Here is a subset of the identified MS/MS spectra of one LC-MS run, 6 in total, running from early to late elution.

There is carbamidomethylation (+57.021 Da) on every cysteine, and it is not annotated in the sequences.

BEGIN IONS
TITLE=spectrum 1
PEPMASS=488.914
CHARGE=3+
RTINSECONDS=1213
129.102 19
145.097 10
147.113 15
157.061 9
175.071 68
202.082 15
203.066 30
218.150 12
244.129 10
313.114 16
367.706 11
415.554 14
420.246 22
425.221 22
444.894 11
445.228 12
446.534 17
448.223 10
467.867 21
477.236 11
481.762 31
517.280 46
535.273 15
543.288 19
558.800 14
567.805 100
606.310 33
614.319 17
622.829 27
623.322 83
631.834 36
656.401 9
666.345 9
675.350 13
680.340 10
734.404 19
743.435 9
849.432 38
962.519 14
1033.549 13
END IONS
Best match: DSQTAIDKADTTAK
Confidence: fairly confident, 90%
Formula: C59H101N17O26; Source protein: Conserved domain protein (cbdbA1024, A0A916KMN4); Protein positions: 44-57; Species: Dehalococcoides mccartyi; Measured neutral mass: 1463.720 Da
Fragment ions: 147.113 = y(1) | 218.150 = y(2) | 420.246 = y(4) | 535.273 = y(5) | 606.310 = y(6) | 734.404 = y(7) | 367.706 = y(7)++ | 849.432 = y(8) | 425.221 = y(8)++ | 962.519 = y(9) | 481.762 = y(9)++ | 1033.549 = y(10) | 517.280 = y(10)++ | 567.805 = y(11)++ | 631.834 = y(12)++ | 675.350 = y(13)++ | 203.066 = b(2) | 129.102 = y(1)-H2O | 558.800 = y(11)-H2O++ | 622.829 = y(12)-H2O++ | 623.322 = y(12)-NH3++ | 666.345 = y(13)-H2O++ | 313.114 = b(3)-H2O | 175.071 = a(2) | 244.129 = internal DK

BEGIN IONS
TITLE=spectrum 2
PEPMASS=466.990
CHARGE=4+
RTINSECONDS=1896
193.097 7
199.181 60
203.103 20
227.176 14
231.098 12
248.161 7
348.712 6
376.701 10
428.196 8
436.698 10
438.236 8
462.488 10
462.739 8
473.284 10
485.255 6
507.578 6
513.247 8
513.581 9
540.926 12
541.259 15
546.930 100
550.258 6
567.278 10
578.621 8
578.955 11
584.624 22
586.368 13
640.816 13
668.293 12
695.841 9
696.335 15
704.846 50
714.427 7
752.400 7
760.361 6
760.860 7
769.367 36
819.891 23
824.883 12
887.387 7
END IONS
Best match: LLTEQNREEGKEGAYK
Confidence: confident, 99%
Formula: C79H129N23O29; Source protein: Uncharacterized protein (cbdbA410, A0A916NUC1); Protein positions: 90-105; Species: Dehalococcoides mccartyi; Measured neutral mass: 1863.931 Da
Fragment ions: 438.236 = y(4) | 567.278 = y(5) | 752.400 = y(7) | 376.701 = y(7)++ | 640.816 = y(11)++ | 704.846 = y(12)++ | 769.367 = y(13)++ | 513.247 = y(13)+++ | 819.891 = y(14)++ | 546.930 = y(14)+++ | 584.624 = y(15)+++ | 227.176 = b(2) | 695.841 = y(12)-H2O++ | 696.335 = y(12)-NH3++ | 760.361 = y(13)-H2O++ | 760.860 = y(13)-NH3++ | 199.181 = a(2) | 462.488 = precursor-H2O++++ | 462.739 = precursor-NH3++++ | 203.103 = internal TE-CO | 231.098 = internal TE | 513.581 = y(13)+++ isotope

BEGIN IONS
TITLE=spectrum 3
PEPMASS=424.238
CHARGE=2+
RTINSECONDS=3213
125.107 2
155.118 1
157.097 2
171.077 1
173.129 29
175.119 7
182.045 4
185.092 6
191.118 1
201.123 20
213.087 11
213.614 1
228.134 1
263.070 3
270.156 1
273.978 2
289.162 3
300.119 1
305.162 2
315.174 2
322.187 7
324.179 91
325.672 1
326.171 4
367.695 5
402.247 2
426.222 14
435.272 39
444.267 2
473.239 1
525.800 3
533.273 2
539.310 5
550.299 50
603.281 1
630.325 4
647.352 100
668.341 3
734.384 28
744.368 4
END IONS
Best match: ISPDIFR
Confidence: confident, 99%
Formula: C39H62N10O11; Source protein: AIR synthase domain protein (cbdbA1684, A0A916KNP5); Protein positions: 10-16; Species: Dehalococcoides mccartyi; Measured neutral mass: 846.461 Da
Fragment ions: 175.119 = y(1) | 322.187 = y(2) | 435.272 = y(3) | 550.299 = y(4) | 647.352 = y(5) | 324.179 = y(5)++ | 734.384 = y(6) | 367.695 = y(6)++ | 201.123 = b(2) | 305.162 = y(2)-NH3 | 533.273 = y(4)-NH3 | 630.325 = y(5)-NH3 | 315.174 = y(5)-H2O++ | 173.129 = a(2) | 157.097 = internal SP-CO | 185.092 = internal SP | 213.087 = internal PD | 300.119 = internal SPD | 326.171 = internal PDI | 473.239 = internal PDIF

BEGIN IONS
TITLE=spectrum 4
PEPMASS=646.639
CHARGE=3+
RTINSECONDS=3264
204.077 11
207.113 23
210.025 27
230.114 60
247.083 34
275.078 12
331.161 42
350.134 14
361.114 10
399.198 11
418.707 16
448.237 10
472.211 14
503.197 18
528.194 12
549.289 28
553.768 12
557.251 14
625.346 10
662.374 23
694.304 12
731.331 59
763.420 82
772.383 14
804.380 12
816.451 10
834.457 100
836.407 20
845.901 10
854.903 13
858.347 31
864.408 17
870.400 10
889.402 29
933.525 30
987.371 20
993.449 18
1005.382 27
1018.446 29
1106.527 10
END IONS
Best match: TQTPEDADM[Oxidation]VATLTEATK
Confidence: confident, 99%
Formula: C79H132N20O34S; Source protein: Acetyltransferase, GNAT family (cbdbA1135, A0A916KMU0); Protein positions: 6-23; Species: Dehalococcoides mccartyi; Measured neutral mass: 1936.895 Da
Fragment ions: 448.237 = y(4) | 549.289 = y(5) | 662.374 = y(6) | 763.420 = y(7) | 834.457 = y(8) | 933.525 = y(9) | 804.380 = y(15)++ | 854.903 = y(16)++ | 230.114 = b(2) | 331.161 = b(3) | 557.251 = b(5) | 858.347 = b(8) | 1005.382 = b(9) | 816.451 = y(8)-H2O | 772.383 = y(15)-CH4SO++ | 845.901 = y(16)-H2O++ | 987.371 = b(9)-H2O | 528.194 = internal PEDAD
Probable co-eluting peptide: ALLEGLSEESSR [z=2] - 694.304 = y(6) | 864.408 = y(8) | 993.449 = y(9) | 1106.527 = y(10)

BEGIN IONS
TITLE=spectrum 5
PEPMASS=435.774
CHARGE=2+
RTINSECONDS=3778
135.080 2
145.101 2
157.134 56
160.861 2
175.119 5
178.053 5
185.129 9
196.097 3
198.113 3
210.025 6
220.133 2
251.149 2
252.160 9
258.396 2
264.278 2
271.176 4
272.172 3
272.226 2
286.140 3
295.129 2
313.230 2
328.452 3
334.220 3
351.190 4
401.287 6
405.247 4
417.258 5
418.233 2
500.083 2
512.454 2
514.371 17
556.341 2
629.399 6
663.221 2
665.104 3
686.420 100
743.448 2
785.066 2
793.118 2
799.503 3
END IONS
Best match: AIGDIILR
Confidence: confident, 99%
Formula: C39H71N11O11; Source protein: 2-hydroxyglutaryl-CoA dehydratase (cbdbA570, A0A916NZ13); Protein positions: 291-298; Species: Dehalococcoides mccartyi; Measured neutral mass: 869.533 Da
Fragment ions: 175.119 = y(1) | 401.287 = y(3) | 514.371 = y(4) | 629.399 = y(5) | 686.420 = y(6) | 799.503 = y(7) | 185.129 = b(2) | 271.176 = y(2)-NH3 | 157.134 = a(2) | 286.140 = internal IGD

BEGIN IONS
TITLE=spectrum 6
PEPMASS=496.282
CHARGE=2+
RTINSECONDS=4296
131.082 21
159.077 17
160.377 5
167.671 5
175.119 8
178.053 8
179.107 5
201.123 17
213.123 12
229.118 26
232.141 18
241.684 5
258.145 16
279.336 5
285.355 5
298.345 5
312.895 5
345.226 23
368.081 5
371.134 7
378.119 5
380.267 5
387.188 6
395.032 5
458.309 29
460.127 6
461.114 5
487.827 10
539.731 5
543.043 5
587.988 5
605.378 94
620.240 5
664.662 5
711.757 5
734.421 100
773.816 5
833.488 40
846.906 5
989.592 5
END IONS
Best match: SAVEFILGR
Confidence: confident, 99%
Formula: C45H74N12O13; Source protein: ATP-dependent Clp protease, ATP-binding subunit (clpC, A0A916NU19); Protein positions: 64-72; Species: Dehalococcoides mccartyi; Measured neutral mass: 990.549 Da
Fragment ions: 175.119 = y(1) | 232.141 = y(2) | 345.226 = y(3) | 458.309 = y(4) | 605.378 = y(5) | 734.421 = y(6) | 833.488 = y(7) | 159.077 = b(2) | 258.145 = b(3) | 387.188 = b(4) | 131.082 = a(2) | 201.123 = internal VE-CO | 229.118 = internal VE

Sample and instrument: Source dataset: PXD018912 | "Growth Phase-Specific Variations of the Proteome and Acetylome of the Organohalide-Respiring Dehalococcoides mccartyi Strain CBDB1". Sample from Dehalococcoides mccartyi CBDB1. Urea lysis with freeze/thaw and sonication, DTT/IAA, trypsin digestion, C18 desalting; acetyl-lysine peptides enriched with PTMScan antibody beads; nanoLC C18 100 min gradient, Orbitrap Fusion or Q Exactive HF, HCD data-dependent acquisition. Sample conditions: strain: CBDB1; material: cells; medium: carbonate-buffered synthetic medium with acetate, hydrogen and 1,2,3-trichlorobenzene. The peptides come from proteins digested with trypsin.